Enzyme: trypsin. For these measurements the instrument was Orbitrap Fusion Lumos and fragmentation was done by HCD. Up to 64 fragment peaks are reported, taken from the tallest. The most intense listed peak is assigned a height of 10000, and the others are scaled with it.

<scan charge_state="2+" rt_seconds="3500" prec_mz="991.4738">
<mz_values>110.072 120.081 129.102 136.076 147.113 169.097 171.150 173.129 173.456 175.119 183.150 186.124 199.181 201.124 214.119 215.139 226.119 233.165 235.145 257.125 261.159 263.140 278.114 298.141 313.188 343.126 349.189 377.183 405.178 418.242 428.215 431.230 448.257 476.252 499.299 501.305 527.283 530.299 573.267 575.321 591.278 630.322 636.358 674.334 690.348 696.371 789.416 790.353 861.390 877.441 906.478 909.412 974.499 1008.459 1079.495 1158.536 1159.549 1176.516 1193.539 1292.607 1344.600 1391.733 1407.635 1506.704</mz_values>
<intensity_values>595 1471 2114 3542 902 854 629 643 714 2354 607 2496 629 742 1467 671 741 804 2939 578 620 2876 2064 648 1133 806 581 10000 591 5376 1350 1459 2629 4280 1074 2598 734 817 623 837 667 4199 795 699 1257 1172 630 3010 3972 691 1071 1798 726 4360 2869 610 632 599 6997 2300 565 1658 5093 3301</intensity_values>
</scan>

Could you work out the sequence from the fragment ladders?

The precursor is at m/z 991.4738, its charge is 2+, and its neutral mass is 1980.933 Da.

Series: y; read from: C-terminus; start: water plus a proton (19.018):
y1 175.119: +156.101 = R
y 418.242: +243.123 = possibly D + K, or R + S (order not shown)
y 630.322: +212.080 = possibly D + P (order not shown)
y 790.353: +160.031 = C(+57.02)
y 861.390: +71.037 = A
y 1008.459: +147.069 = F
y 1079.495: +71.036 = A
y 1193.539: +114.044 = N
y 1292.607: +99.068 = V
y 1407.635: +115.028 = D
y 1506.704: +99.069 = V
Interval from the last y ion to the full peptide (MH+): 475.24 = a gap (residues unknown)

Beginning at a proton (1.007), read the b ions from the N-terminus:
b2 263.140: +262.133 = possibly V + Y (order not shown)
b3 377.183: +114.043 = N
b4 476.252: +99.069 = V
b5 575.321: +99.069 = V
b6 690.348: +115.027 = D
b7 789.416: +99.068 = V
b9 974.499: +185.083 = possibly A + N, or G + Q (order not shown)

Together the steps give [262.133 Da]NVVDVNAFAC[Carbamidomethyl][212.080 Da][243.123 Da]R, with each open stretch written as its mass.

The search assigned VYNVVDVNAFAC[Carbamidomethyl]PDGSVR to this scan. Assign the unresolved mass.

Gap 262.133 -> VY (262.132)
Gap 212.080 -> PD (212.080)
Gap 243.123 -> GSV (243.122)
Calculated mass 1980.936 Da; observed 1980.933 Da.

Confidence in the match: very strong, 99%
Peak annotations: 175.119 y1 +R, 418.242 y4 +GSV, 630.322 y6 +PD, 790.353 y7 +C[Carbamidomethyl], 861.390 y8 +A, 1008.459 y9 +F, 1079.495 y10 +A, 1193.539 y11 +N, 1292.607 y12 +V, 1407.635 y13 +D, 1506.704 y14 +V, 263.140 b2 +VY, 377.183 b3 +N, 476.252 b4 +V, 575.321 b5 +V, 690.348 b6 +D, 789.416 b7 +V, 974.499 b9 +NA, 1176.516 y11-NH3, 235.145 a2, 349.189 a3, 448.257 a4, 186.124 internal NV-CO, 214.119 internal NV, 278.114 internal YN, 313.188 internal NVV, 428.215 internal NVVD, 120.081 Imm-F, 136.076 Imm-Y